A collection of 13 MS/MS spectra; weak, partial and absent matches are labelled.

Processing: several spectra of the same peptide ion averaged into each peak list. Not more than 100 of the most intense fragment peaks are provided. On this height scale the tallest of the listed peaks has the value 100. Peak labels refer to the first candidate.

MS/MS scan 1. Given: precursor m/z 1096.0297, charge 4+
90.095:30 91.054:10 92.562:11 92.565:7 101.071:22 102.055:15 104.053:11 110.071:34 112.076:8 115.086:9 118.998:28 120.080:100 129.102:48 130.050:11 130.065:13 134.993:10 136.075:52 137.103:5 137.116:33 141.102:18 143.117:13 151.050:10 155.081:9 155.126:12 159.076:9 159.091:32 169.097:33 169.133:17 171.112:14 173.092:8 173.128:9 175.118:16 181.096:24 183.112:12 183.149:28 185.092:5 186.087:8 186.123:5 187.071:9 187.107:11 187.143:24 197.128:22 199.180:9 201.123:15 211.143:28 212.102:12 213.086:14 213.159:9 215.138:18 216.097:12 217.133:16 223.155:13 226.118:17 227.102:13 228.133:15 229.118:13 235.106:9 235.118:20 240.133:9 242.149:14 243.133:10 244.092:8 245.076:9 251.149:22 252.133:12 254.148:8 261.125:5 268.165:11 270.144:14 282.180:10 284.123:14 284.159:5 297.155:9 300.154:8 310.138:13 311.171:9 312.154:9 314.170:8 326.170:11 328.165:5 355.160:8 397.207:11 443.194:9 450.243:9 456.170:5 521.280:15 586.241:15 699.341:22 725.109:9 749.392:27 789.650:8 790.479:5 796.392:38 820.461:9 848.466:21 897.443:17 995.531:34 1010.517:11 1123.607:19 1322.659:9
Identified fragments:
y7: 699.34
y8 +P: 796.39
y9 +T: 897.44
y10 +L: 1010.52
y11 +L: 1123.61
b2 +HL: 251.15
b5 +AGA: 450.24
b6 +A: 521.28
b8 +ID: 749.39
b9 +V: 848.47
b10 +F: 995.53
b13 +PTE: 1322.66
y1-NH3: 130.05
b6-H2O++: 252.13
a2: 223.16
a9: 820.46
int(IGG): 228.13
int(LAG): 242.15
int(PAT): 270.14
int(AID): 300.15
int(PLCE): 443.19
Q immonium: 101.07
E immonium: 102.06
H immonium: 110.07
F immonium: 120.08
First choice: HLAGAAIDVFPTEPATN[+0.9840]SDPFTSPLCEFDNVLLTPHIGGSTQ
Conf.: tentative
Close rivals: HLAGAAIDVFPTEPATNSDPFTSPLCEFDN[+0.9840]VLLTPHIGGSTQ [tentative]
Protein: D-3-phosphoglycerate dehydrogenase (serA, P0A9T0)
Location: 257-298

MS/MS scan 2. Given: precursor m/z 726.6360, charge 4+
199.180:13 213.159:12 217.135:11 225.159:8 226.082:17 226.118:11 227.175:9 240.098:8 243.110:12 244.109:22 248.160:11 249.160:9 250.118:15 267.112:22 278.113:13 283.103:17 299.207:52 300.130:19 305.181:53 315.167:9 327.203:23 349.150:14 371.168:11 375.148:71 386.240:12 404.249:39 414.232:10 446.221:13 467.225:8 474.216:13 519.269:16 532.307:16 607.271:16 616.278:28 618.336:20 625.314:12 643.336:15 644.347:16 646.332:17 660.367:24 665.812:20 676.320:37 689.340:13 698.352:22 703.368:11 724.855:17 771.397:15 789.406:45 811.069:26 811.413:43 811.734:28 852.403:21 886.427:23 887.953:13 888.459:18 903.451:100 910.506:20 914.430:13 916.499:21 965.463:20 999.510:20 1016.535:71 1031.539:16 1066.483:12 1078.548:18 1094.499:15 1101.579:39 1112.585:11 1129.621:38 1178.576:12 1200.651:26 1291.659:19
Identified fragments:
y2 +TK: 248.16
y3 +G: 305.18
y4 +V: 404.25
y5 +Q: 532.31
y6 +Q: 660.37
y7 +E: 789.41
y8 +N: 903.45
y9 +L: 1016.54
y10 +L: 1129.62
y11 +A: 1200.65
b4: 327.20
b5 +S: 414.23
b13: 1178.58
b14 +L: 1291.66
b14++: 646.33
b19++: 887.95
y4-H2O: 386.24
y6-NH3: 643.34
y7-H2O: 771.40
y8-NH3: 886.43
y9-NH3: 999.51
y10-NH3: 1112.59
a4: 299.21
int(LL-CO): 199.18
int(LL): 227.18
int(NQ): 243.11
int(GNQ): 300.13
int(GNQA): 371.17
b19++ M+1: 888.46
First choice: GLGVSGEAEGHALLLGNQALLNEQQVGTK
Conf.: confident
Molecular formula: C124H207N37O43
Protein: Copper-exporting P-type ATPase (copA, Q59385)
Location: 588-616
Residues whose order the peaks leave open: G1-V4, G6-L13, L15-Q18, T28-K29

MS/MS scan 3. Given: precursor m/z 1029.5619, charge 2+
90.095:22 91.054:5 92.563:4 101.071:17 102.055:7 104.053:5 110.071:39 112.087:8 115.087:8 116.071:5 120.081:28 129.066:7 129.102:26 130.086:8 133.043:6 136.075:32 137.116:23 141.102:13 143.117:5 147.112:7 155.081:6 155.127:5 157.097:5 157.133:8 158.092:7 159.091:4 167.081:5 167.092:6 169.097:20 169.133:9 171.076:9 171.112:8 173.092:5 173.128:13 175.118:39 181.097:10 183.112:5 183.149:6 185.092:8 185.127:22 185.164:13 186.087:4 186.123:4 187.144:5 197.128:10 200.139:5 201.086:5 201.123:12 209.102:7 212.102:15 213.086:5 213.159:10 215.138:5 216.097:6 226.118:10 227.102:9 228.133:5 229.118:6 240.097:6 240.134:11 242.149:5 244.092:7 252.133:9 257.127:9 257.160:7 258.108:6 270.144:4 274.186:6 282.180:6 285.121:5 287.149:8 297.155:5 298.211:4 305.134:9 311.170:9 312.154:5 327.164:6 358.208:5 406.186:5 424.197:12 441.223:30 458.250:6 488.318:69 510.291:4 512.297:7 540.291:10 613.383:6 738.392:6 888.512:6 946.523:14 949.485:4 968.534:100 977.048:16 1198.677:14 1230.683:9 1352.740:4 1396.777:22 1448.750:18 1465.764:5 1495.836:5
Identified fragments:
y1 +R: 175.12
y2 +V: 274.19
y4 +LT: 488.32
y8: 888.51
y11 +PNV: 1198.68
y13 +PT: 1396.78
y14 +V: 1495.84
y1-NH3: 158.09
y2-NH3: 257.16
y3-NH3: 358.21
M immonium: 104.05
R-NH3 immonium: 112.09
F immonium: 120.08
First choice: GMAFRVPTPNVSVVDLTVR
Conf.: fairly confident
Molecular formula: C91H152N26O26S
Protein: Glyceraldehyde-3-phosphate dehydrogenase A (gapA, P0A9B2)
Location: 228-246
Residues whose order the peaks leave open: G1-R5, P7-T8, P9-V11, S12-D15, L16-T17

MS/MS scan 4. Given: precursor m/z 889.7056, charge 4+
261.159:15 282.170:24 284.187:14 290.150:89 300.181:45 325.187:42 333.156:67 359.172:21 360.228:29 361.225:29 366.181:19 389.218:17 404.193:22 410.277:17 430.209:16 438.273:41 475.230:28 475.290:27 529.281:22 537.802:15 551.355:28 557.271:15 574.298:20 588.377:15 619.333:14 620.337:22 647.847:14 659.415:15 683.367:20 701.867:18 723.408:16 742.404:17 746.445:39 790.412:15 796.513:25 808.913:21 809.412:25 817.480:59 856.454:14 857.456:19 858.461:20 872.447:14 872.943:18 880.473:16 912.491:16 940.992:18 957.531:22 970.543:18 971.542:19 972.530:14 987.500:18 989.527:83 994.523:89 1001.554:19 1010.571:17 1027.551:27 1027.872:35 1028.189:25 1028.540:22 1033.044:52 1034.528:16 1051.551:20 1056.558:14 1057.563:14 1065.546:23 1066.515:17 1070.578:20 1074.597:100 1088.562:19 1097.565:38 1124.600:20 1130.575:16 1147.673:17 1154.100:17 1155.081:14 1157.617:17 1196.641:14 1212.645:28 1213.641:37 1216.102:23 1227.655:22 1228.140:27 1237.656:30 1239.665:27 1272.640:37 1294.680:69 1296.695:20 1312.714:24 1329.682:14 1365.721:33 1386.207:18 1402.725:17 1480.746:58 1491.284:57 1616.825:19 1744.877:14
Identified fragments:
y4: 475.29
y5 +I: 588.38
y6 +A: 659.42
y7 +S: 746.45
y8 +A: 817.48
y10 +WA: 1074.60
y10++: 537.80
y11 +Y: 1237.66
y11++: 619.33
y12 +G: 1294.68
y12++: 647.85
y13 +A: 1365.72
y13++: 683.37
y14 +D: 1480.75
y15++ +V: 790.41
y23++: 1216.10
y24++ +L: 1272.64
y29+++: 1027.87
y30+++ +A: 1051.55
b3 +GQF: 333.16
b4 +A: 404.19
b5 +A: 475.23
b6 +V: 574.30
y10-NH3: 1057.56
y10-NH3++: 529.28
b6-NH3: 557.27
b10-H2O: 994.52
int(FAA): 290.15
int(FAAV): 389.22
y29+++ M+1: 1028.19
y29+++ M+2: 1028.54
First choice: GQFAAVPLN[+0.9840]ILGDKTTADYVDAGYWAASAIKEAK
Conf.: confident
Molecular formula: C162H247N39O51
Protein: Phosphoserine aminotransferase (serC, P23721)
Location: 78-111
Residues whose order the peaks leave open: G1-F3, P7-I10, G12-Y19, W25-A26, K31-K34

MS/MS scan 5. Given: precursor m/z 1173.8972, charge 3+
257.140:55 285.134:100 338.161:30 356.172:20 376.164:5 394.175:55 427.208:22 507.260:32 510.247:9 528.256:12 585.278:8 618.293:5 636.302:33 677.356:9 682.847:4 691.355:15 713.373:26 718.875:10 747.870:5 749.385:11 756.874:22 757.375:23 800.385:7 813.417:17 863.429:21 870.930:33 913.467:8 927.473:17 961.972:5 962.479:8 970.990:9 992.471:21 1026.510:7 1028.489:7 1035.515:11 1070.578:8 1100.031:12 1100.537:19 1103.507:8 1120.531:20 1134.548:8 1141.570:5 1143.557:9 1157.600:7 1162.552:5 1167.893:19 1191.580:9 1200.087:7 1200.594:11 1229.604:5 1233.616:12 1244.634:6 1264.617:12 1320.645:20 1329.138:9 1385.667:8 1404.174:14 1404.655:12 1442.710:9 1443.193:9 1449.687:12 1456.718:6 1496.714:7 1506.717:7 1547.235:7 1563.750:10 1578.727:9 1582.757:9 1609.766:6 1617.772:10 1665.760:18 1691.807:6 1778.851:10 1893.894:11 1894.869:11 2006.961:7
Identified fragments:
y3 +C[+57.0215]SK: 394.18
y4 +I: 507.26
y5 +E: 636.30
y6 +I: 749.39
y7 +N: 863.43
y8 +E: 992.47
y16: 1894.87
y24++: 1404.17
y26++ +GK: 1496.71
y27++ +T: 1547.24
y28++ +A: 1582.76
y30++ +FA: 1691.81
b2 +HF: 285.13
b3 +A: 356.17
b4 +A: 427.21
b5 +T: 528.26
b6 +G: 585.28
b7 +K: 713.37
b10 +PLF: 1070.58
b11 +S: 1157.60
b12 +S: 1244.63
b13++ +H: 691.36
b14++ +M: 756.87
b15++ +I: 813.42
b16++ +D: 870.93
b17++ +L: 927.47
b18++ +S: 970.99
b19++ +E: 1035.52
b20++ +E: 1100.03
b21++ +S: 1143.56
b22++ +L: 1200.09
b23++ +Q[+0.9840]: 1264.62
b24++ +E: 1329.14
b28++: 1563.75
y3-H2O: 376.16
y5-H2O: 618.29
y9-H2O: 1103.51
y29-NH3++: 1609.77
b3-H2O: 338.16
b5-H2O: 510.25
b13-NH3++: 682.85
b14-H2O++: 747.87
b18-NH3++: 962.48
b19-H2O++: 1026.51
b21-H2O++: 1134.55
b22-NH3++: 1191.58
a2: 257.14
precursor-H2O+++: 1167.89
b14++ M+1: 757.38
b20++ M+1: 1100.54
b22++ M+1: 1200.59
y24++ M+1: 1404.66
First choice: HFAATGKPLFSSHMIDLSEESLQ[+0.9840]ENIEIC[+57.0215]SK
Conf.: leaning
Close rivals: HFAATGKPLFSSHMIDLSEESLQEN[+0.9840]IEIC[+57.0215]SK [doubtful]
Protein: Fructose-bisphosphate aldolase class 2 (fbaA, P0AB71)
Location: 130-160

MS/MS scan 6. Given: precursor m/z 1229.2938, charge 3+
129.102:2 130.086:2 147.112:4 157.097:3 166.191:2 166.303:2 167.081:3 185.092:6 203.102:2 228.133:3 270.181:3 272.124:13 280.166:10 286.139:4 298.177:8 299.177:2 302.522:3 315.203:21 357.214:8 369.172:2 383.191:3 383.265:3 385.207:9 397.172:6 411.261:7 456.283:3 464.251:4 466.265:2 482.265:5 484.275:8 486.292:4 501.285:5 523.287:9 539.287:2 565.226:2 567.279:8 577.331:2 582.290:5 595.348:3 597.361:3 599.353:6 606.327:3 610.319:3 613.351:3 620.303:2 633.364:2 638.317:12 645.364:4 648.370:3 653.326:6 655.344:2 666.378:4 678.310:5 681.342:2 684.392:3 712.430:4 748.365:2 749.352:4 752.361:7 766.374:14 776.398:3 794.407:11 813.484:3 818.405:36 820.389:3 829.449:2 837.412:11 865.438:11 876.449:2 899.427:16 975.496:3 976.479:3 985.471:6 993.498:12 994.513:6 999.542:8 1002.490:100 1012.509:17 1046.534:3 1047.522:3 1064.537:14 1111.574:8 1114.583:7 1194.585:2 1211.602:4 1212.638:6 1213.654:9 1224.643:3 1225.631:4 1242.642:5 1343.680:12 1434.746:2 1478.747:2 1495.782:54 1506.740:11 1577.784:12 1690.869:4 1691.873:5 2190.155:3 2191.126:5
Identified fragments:
y1 +K: 147.11
y3 +PA: 315.20
y6 +VGQ: 599.35
y7 +L: 712.43
y8 +T: 813.48
y10 +GE: 999.54
y11 +D: 1114.58
y12 +Q: 1242.64
y13 +T: 1343.68
y14 +Y: 1506.74
y15 +A: 1577.78
y16 +I: 1690.87
y19++ +PSI: 994.51
y21 +TT: 2190.16
b12: 1225.63
y1-H2O: 129.10
y1-NH3: 130.09
y3-NH3: 298.18
y12-H2O: 1224.64
y16-NH3++: 837.41
b14-H2O: 1478.75
b20-NH3++: 1046.53
b23-H2O++: 1213.65
int(LVG): 270.18
int(TPS): 286.14
int(PSII): 411.26
int(PRVLE): 595.35
int(PSIIAY): 645.36
y3-NH3 M+1: 299.18
y16 M+1: 1691.87
y21 M+1: 2191.13
First choice: GTTPRVLENAEGDRTTPSIIAYTQDGETLVGQPAK
Conf.: fairly confident
Molecular formula: C157H257N45O57
Protein: Chaperone protein DnaK (dnaK, P0A6Y8)
Location: 21-55
Residues whose order the peaks leave open: G1-G12, D13-R14, P17-I19, G26-E27, V30-Q32, P33-A34

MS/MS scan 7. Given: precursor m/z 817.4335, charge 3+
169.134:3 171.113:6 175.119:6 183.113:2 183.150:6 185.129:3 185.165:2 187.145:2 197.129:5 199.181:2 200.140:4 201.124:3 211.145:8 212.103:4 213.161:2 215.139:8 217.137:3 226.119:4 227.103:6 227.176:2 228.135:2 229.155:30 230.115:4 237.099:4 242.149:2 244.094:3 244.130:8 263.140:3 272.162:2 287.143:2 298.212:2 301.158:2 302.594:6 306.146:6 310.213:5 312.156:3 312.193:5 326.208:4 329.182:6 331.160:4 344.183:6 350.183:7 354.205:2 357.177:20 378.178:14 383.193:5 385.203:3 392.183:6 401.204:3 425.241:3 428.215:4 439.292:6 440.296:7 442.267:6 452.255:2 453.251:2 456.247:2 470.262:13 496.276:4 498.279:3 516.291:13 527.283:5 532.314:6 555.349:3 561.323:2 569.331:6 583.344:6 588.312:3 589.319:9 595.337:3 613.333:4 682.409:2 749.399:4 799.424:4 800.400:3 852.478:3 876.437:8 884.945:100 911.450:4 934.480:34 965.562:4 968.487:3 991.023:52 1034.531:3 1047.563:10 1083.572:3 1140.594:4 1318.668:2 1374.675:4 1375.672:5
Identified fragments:
y1 +R: 175.12
y7: 749.40
y10 +GVE: 1034.53
y17++: 884.95
y18++ +V: 934.48
y19++ +L: 991.02
y20++ +I: 1047.56
y22++ +DA: 1140.59
b2 +GL: 171.11
b4 +DA: 357.18
b5 +I: 470.26
b6 +L: 583.34
b7 +V: 682.41
y17-NH3++: 876.44
b5-H2O: 452.26
a4: 329.18
a5: 442.27
a6: 555.35
int(VP-CO): 169.13
int(AI): 185.13
int(LV-CO): 185.17
int(IT-CO): 187.15
int(VP): 197.13
int(IL-CO): 199.18
int(PGG): 212.10
int(LV): 213.16
int(IT): 215.14
int(IL): 227.18
int(AIL): 298.21
int(LVP): 310.21
First choice: GLDAILVPGGFGYRGVEGMITTAR
Conf.: fairly confident
Molecular formula: C109H176N30O32S
Protein: CTP synthase (pyrG, P0A7E5)
Location: 343-366
Residues whose order the peaks leave open: G1-L2, D3-A4, P8-R14, G15-E17, G18-A23

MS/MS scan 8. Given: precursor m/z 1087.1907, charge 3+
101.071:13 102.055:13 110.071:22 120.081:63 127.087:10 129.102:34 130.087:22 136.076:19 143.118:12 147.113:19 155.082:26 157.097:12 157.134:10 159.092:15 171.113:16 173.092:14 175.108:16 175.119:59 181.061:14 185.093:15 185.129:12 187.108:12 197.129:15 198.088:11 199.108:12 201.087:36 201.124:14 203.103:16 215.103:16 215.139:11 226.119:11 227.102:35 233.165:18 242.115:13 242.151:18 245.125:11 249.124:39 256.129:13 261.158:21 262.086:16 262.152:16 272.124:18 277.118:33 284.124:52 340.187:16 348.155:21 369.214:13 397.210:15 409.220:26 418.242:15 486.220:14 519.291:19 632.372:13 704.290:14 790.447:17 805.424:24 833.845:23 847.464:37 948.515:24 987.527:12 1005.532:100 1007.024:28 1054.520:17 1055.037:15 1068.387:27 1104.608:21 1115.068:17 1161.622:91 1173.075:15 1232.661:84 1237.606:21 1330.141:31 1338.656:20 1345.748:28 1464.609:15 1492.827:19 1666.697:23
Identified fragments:
y1 +R: 175.12
y2 +S: 262.15
y4 +GV: 418.24
y5 +T: 519.29
y6 +L: 632.37
y8 +GT: 790.45
y9 +G: 847.46
y10 +T: 948.52
y11 +G: 1005.53
y12 +V: 1104.61
y13 +G: 1161.62
y14 +A: 1232.66
y15 +I: 1345.75
y16 +F: 1492.83
y2-NH3: 245.13
y11-H2O: 987.53
int(IAG): 242.15
int(PEI): 340.19
Q immonium: 101.07
E immonium: 102.06
F immonium: 120.08
W immonium: 159.09
First choice: [+226.0776]-GPEIWEDTDGQVDVFIAGVGTGGTLTGVSR
Conf.: fairly confident
Molecular formula: C142H219N37O49S
Protein: Cysteine synthase A (cysK, P0ABK5)
Location: 158-187
Residues whose order the peaks leave open: G1-V14, G23-T24, G27-V28

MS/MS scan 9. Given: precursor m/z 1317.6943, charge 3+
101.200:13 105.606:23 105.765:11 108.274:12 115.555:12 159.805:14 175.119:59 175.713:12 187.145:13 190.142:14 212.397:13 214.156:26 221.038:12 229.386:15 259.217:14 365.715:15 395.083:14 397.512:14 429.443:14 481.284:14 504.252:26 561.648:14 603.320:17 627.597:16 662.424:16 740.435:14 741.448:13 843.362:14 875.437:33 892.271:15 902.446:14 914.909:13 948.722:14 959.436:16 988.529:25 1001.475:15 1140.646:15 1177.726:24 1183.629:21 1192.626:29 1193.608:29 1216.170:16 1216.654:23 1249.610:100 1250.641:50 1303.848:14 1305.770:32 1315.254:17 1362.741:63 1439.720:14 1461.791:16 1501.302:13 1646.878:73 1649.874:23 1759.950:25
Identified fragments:
y1 +R: 175.12
y6: 504.25
y7 +V: 603.32
y10 +GNT: 875.44
y11 +L: 988.53
y13 +GF: 1192.63
y14 +G: 1249.61
y16 +VL: 1461.79
y19 +GGA: 1646.88
y20 +I: 1759.95
b7: 740.44
b11: 1177.73
b12 +Q: 1305.77
b16: 1649.87
int(RPVQ): 481.28
b7 M+1: 741.45
First choice: GTIVNVRPVQIQGGDDSN[+0.9840]VIGAIGGAVLGGFLGNTVGGGTGR
Conf.: fairly confident
Molecular formula: C169H280N52O57
Protein: Outer membrane lipoprotein SlyB (slyB, P0A905)
Location: 43-84
Residues whose order the peaks leave open: G1-R7, P8-I11, G13-D16, S17-A22, G24-A26, V27-L28, G30-F31, G33-T35, G37-G41

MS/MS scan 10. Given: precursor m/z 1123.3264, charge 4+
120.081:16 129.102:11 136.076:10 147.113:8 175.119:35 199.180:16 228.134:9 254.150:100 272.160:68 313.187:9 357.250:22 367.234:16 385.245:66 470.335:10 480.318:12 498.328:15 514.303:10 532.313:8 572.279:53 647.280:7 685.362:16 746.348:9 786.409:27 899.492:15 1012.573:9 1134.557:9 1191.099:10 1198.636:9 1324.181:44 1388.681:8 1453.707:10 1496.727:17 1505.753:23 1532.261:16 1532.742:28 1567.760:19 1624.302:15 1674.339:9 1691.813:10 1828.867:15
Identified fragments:
y1 +R: 175.12
y5: 572.28
y6 +L: 685.36
y7 +T: 786.41
y8 +L: 899.49
y9 +L: 1012.57
y11 +GE: 1198.64
y14 +GSY: 1505.75
y16 +AD: 1691.81
y17 +H: 1828.87
y25++: 1324.18
y26++ +E: 1388.68
y28++ +SE: 1496.73
y29++ +A: 1532.26
y30++ +A: 1567.76
y31++ +L: 1624.30
b3 +GTI: 272.16
b4 +I: 385.25
b5 +I: 498.33
b3-H2O: 254.15
b4-H2O: 367.23
b5-H2O: 480.32
a4: 357.25
a5: 470.34
F immonium: 120.08
Y immonium: 136.08
y29++ M+1: 1532.74
First choice: GTIIIFGDGAGAAVLAASEEPGIISTHLHADGSYGELLTLPNADR
Conf.: fairly confident
Molecular formula: C198H313N53O66
Protein: Beta-ketoacyl-[acyl-carrier-protein] synthase III (fabH, P0A6R0)
Location: 152-196
Residues whose order the peaks leave open: G1-I3, F6-V14, S18-E19, P21-L28, A30-D31, G32-Y34, G35-E36, P41-D44

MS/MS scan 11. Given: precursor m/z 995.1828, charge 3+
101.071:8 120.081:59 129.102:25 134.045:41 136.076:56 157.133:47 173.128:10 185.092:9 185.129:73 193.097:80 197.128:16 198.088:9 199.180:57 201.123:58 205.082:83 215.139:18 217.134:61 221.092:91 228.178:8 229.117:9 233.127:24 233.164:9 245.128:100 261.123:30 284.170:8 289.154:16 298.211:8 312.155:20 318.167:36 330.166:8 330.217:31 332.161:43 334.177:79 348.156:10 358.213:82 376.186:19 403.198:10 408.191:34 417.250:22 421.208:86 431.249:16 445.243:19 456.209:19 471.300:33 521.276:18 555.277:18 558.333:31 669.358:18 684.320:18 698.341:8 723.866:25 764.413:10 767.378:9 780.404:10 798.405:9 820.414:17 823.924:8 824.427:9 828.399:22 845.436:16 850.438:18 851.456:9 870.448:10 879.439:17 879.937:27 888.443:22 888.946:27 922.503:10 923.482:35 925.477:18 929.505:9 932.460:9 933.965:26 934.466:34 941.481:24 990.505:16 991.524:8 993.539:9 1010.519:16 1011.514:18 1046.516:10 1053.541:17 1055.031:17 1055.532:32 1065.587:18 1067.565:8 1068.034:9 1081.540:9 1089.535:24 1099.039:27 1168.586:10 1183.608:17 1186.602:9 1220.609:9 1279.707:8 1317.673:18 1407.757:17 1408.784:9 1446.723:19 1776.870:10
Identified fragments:
y1 +D: 134.05
y2 +A: 205.08
y3 +L: 318.17
y4 +L: 431.25
b2 +GY: 221.09
b3 +L: 334.18
b4 +S: 421.21
b7 +PYF: 828.40
b8 +I: 941.48
b9 +N: 1055.53
b10 +K: 1183.61
b17++: 933.97
b18++ +L: 990.51
b19++ +E: 1055.03
b22++ +SPF: 1220.61
b4-H2O: 403.20
b8-H2O: 923.48
b19-NH3++: 1046.52
b20-H2O++: 1089.54
a2: 193.10
int(LLA): 298.21
int(LES-H2O): 312.16
int(LES): 330.17
int(SPF): 332.16
int(SPY): 348.16
int(PFI): 358.21
int(PYF): 408.19
int(SPFI): 445.24
int(PETGA): 456.21
int(PFIL): 471.30
int(PYFI): 521.28
int(PETGAV): 555.28
F immonium: 120.08
Y immonium: 136.08
b17++ M+1: 934.47
First choice: GYLSPYFINKPETGAVELESPFILLAD
Conf.: confident
Molecular formula: C141H211N29O42
Protein: Chaperonin GroEL (groEL, P0A6F5)
Location: 198-224
Residues whose order the peaks leave open: G1-Y2, P5-F7, P11-E17, S20-F22

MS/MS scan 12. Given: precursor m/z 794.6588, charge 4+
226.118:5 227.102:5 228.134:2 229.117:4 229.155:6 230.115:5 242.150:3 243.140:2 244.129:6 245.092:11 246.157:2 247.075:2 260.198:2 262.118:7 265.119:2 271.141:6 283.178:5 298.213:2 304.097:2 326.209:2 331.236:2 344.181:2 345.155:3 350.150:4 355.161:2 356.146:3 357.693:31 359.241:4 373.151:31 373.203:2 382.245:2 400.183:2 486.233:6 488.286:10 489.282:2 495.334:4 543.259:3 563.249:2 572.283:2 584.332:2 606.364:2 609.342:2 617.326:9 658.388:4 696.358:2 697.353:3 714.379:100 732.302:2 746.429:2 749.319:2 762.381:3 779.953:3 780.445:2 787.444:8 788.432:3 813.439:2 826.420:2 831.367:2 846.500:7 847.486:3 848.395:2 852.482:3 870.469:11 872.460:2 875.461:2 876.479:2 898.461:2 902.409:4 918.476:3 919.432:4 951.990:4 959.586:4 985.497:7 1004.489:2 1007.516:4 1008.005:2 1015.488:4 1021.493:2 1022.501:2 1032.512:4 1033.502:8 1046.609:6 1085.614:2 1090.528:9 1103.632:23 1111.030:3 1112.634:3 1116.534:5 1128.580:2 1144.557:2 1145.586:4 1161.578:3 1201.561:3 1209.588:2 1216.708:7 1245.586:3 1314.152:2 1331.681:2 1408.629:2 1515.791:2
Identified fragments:
y2 +AR: 246.16
y3 +L: 359.24
y4 +E: 488.29
y5 +E: 617.33
y6 +P: 714.38
y6++: 357.69
y7 +V: 813.44
y8 +G: 870.47
y9 +D: 985.50
y10 +M: 1116.53
y11 +E: 1245.59
y12 +Y: 1408.63
y17++: 951.99
b3 +GNV: 271.14
b4 +E: 400.18
b5 +Y: 563.25
b6 +W: 749.32
b7 +V: 848.40
b8 +A: 919.43
b9 +L: 1032.51
b10 +I: 1145.59
y6-NH3: 697.35
y18-NH3++: 1007.52
b6-NH3: 732.30
b7-NH3: 831.37
b8-NH3: 902.41
b9-NH3: 1015.49
b10-NH3: 1128.58
int(QP): 226.12
int(PE): 227.10
int(VE): 229.12
int(IQ): 242.15
int(MD): 247.08
int(PGK): 283.18
int(ALI): 298.21
int(MDG): 304.10
int(YW): 350.15
int(PEE): 356.15
int(PGKV): 382.25
int(PGKVL): 495.33
int(PGKVLY): 658.39
y4 M+1: 489.28
y18-NH3++ M+1: 1008.01
First choice: GNVEYWVALIQPGKVLYEMDGVPEELAR
Conf.: confident
Molecular formula: C145H223N35O43S
Protein: Large ribosomal subunit protein uL16 (rplP, P0ADY7)
Location: 87-114
Residues whose order the peaks leave open: G1-V3, P12-L16, A27-R28

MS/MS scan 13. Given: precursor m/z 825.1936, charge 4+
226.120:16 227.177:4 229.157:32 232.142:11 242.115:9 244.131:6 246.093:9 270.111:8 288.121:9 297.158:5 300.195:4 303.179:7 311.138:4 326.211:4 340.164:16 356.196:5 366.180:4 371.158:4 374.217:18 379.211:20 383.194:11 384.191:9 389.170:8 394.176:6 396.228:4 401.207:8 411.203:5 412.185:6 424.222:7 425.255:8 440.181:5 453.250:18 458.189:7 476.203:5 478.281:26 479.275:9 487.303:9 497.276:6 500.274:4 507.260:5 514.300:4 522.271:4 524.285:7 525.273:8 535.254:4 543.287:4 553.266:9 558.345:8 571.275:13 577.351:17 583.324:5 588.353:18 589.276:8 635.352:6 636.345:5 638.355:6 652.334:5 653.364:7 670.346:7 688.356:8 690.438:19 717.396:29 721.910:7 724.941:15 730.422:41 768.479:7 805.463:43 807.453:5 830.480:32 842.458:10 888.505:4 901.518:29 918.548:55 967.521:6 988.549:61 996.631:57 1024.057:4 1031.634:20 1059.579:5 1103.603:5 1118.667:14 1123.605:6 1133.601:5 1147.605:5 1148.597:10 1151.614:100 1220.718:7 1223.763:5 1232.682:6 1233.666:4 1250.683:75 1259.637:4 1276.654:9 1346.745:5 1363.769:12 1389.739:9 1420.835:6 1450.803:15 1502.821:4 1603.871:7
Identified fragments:
y2 +GR: 232.14
y3 +F: 379.21
y4 +V: 478.28
y5 +V: 577.35
y6 +L: 690.44
y7 +D: 805.46
y8 +L: 918.55
y9 +L: 1031.63
y10 +S: 1118.67
y13 +GGN: 1346.75
y14++ +L: 730.42
y8-NH3: 901.52
y14-NH3++: 721.91
b19-H2O++: 967.52
First choice: GLFAVGEIAC[+57.0215]VSVHGANRLGGNSLLDLVVFGR
Conf.: fairly confident
Molecular formula: C146H237N43O42S
Protein: Succinate dehydrogenase flavoprotein subunit (sdhA, P0AC41)
Location: 382-413
Residues whose order the peaks leave open: G1-R18, G20-N22, G31-R32

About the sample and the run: Sample: Escherichia coli. These are HCD spectra.